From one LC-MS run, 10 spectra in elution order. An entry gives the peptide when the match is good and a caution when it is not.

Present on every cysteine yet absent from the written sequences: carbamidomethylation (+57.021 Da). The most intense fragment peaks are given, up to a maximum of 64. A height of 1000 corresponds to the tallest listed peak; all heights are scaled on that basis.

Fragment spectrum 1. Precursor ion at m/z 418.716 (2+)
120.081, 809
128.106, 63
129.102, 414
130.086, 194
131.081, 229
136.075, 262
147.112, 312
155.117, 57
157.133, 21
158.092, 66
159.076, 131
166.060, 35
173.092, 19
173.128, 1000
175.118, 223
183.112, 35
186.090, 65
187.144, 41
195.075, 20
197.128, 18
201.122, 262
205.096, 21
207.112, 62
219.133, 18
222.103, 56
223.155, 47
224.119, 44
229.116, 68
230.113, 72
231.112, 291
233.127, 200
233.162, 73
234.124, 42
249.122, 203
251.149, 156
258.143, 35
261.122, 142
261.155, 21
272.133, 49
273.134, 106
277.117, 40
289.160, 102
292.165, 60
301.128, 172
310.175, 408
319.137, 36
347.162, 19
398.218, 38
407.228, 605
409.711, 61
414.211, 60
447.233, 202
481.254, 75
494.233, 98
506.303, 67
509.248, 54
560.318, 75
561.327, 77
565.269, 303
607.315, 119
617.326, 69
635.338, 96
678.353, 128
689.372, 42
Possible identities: {"SALFENR": "55%"}
What each peak is:
* 120.08 = immonium F
* 565.27 = y4
* 131.08 = a2
* 175.12 = y1
* 159.08 = b2
* 678.35 = y5
* 289.16 = y2
* 158.09 = y1-NH3
* 409.71 = parent-H2O^2+
* 272.13 = y2-NH3

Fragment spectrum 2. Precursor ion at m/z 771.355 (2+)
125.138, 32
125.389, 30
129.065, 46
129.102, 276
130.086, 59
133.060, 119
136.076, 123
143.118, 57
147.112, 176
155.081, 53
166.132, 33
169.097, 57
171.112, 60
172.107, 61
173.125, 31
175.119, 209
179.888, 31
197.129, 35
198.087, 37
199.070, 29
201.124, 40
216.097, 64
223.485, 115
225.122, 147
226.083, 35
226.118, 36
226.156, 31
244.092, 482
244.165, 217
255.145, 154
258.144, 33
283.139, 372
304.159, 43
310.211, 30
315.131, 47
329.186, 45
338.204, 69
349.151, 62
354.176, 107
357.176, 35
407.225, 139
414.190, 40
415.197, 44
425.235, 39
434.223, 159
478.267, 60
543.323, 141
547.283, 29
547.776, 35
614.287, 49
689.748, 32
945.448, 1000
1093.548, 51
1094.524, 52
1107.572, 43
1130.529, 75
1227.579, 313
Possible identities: unidentified

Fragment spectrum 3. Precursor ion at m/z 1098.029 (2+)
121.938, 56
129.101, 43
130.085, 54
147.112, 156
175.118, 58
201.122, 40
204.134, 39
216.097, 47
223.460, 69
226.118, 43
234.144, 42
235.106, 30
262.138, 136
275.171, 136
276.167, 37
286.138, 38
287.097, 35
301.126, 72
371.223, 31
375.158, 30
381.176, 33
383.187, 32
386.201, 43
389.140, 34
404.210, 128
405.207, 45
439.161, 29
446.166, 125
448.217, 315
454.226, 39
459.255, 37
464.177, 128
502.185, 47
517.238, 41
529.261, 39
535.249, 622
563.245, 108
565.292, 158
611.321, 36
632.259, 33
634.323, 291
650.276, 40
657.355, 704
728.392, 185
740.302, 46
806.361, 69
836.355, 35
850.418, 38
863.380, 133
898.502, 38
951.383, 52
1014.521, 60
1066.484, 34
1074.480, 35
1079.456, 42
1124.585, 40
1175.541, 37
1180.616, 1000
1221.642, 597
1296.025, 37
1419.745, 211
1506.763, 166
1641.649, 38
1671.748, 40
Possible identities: no reliable match
Several fragments fit a peptide of similar m/z: SQGGGDSVSPTPPEGLAPGVEAGK (2+), giving y1 147.11, y2 204.13, b2 216.10, y3 275.17, y7 657.36, y8 728.39, y10 898.50, y13 1221.64, y15 1419.75

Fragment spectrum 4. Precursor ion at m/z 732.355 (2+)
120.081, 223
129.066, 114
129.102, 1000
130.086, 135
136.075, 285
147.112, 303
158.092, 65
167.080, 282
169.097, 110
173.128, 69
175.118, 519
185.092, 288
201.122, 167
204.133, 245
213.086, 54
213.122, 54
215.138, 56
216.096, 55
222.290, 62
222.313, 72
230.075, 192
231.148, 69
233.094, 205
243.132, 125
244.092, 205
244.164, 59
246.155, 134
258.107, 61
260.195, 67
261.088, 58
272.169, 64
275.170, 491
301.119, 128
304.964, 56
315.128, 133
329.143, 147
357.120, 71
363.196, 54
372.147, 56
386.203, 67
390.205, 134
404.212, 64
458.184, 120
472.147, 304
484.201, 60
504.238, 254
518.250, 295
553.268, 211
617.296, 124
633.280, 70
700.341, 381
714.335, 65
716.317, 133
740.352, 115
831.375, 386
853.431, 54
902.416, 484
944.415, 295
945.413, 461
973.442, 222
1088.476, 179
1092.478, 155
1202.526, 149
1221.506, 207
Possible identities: unidentified

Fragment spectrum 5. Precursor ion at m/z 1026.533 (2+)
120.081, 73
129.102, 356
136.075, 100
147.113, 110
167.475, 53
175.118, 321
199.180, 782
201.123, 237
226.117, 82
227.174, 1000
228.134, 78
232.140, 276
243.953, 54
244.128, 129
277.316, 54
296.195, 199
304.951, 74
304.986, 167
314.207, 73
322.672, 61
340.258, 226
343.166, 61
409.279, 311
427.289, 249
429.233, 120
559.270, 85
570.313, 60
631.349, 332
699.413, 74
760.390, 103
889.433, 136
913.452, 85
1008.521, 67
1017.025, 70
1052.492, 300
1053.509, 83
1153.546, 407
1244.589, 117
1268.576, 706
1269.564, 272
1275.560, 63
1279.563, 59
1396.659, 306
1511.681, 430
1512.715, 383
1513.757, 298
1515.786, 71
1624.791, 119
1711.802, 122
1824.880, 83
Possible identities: unidentified

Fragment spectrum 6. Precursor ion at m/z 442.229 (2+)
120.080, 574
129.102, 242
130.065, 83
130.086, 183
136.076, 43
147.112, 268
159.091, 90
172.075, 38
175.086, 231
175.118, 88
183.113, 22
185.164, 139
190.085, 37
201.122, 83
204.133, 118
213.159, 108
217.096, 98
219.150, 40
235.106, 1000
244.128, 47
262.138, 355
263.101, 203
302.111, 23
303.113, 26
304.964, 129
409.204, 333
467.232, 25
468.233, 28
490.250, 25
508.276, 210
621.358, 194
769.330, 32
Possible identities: {"DFIVFDK": "90%"}
Theoretical neutral mass: 882.4487 Da
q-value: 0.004
Species: Mus musculus
Stretches of unproven order: D1-F2
What each peak is:
* 235.11 = a2
* 120.08 = immonium F
* 262.14 = y2
* 409.20 = y3
* 147.11 = y1
* 129.10 = y1-H2O
* 508.28 = y4
* 263.10 = b2
* 621.36 = y5
* 130.09 = y1-NH3
* 185.16 = internal IV-CO
* 213.16 = internal IV
* 244.13 = y2-H2O

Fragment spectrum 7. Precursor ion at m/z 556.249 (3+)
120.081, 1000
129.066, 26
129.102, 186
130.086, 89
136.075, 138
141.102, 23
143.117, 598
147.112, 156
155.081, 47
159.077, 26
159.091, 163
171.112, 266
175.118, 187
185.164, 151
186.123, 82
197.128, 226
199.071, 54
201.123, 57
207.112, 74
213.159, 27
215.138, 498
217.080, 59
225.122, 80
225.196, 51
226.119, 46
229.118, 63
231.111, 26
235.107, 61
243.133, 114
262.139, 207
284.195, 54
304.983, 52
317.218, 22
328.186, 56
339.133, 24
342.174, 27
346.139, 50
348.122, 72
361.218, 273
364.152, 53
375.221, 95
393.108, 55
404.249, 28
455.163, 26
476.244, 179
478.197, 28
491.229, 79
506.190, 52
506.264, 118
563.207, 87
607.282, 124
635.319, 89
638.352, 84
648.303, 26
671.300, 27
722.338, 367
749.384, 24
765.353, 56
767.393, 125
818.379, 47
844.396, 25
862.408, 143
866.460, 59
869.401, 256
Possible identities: not identified
Several fragments fit a peptide of similar m/z: NVQAEEMVEFSSGLK (3+), giving y1 147.11, y3 317.22, y4 404.25, y6 638.35, b6 671.30, y7 767.39, y8 866.46

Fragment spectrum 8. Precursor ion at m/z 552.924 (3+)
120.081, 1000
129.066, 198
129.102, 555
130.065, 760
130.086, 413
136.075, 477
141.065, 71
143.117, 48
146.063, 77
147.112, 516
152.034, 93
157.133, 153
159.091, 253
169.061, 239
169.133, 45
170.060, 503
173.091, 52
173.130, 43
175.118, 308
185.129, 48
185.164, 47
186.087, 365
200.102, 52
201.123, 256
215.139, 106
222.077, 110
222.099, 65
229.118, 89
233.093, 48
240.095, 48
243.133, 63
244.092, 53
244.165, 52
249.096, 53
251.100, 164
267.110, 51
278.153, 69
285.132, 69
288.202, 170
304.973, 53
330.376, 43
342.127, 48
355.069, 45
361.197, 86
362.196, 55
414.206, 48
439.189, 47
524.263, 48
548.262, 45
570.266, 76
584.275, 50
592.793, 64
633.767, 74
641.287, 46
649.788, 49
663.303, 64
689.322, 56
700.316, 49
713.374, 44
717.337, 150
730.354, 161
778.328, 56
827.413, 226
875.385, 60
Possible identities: none found

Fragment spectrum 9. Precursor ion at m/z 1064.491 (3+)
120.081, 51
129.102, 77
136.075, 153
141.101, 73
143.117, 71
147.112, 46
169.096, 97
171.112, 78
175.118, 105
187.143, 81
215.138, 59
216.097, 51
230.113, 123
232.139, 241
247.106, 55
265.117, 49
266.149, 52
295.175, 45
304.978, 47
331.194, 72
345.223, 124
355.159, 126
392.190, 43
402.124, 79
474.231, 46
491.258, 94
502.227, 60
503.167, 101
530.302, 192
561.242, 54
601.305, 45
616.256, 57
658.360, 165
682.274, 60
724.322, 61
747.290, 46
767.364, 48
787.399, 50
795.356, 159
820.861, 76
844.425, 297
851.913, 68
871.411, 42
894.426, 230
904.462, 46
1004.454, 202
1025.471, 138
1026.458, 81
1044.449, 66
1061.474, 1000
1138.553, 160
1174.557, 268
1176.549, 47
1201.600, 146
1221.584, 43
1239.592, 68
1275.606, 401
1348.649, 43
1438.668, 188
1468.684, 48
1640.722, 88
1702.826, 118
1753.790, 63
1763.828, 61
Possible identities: no confident match

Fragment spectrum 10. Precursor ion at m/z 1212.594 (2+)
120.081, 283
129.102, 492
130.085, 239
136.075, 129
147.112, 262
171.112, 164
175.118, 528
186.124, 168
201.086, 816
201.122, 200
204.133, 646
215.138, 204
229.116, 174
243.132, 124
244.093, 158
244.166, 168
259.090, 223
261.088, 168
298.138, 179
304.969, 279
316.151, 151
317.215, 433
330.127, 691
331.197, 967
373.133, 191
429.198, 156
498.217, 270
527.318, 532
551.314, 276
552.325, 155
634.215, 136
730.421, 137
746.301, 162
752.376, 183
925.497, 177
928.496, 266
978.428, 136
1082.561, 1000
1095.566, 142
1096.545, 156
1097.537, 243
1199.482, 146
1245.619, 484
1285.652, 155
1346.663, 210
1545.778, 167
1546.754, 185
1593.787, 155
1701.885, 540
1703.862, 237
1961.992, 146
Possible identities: unassigned

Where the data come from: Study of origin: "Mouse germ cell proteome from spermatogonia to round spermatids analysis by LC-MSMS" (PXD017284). Species of origin: Mus musculus. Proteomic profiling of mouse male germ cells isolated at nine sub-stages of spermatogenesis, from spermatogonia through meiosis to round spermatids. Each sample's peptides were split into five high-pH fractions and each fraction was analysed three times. Lysis in urea/thiourea/SDS buffer, DTT reduction, IAM alkylation, trypsin digestion; high-pH reversed-phase fractionation into five fractions; Ultimate 3000 nanoLC with Q Exactive HF data-dependent MS/MS. Experimental condition: material: male germ cells; fraction: fraction 1. Cleaved with trypsin. Instrument and fragmentation method: Q Exactive HF, HCD.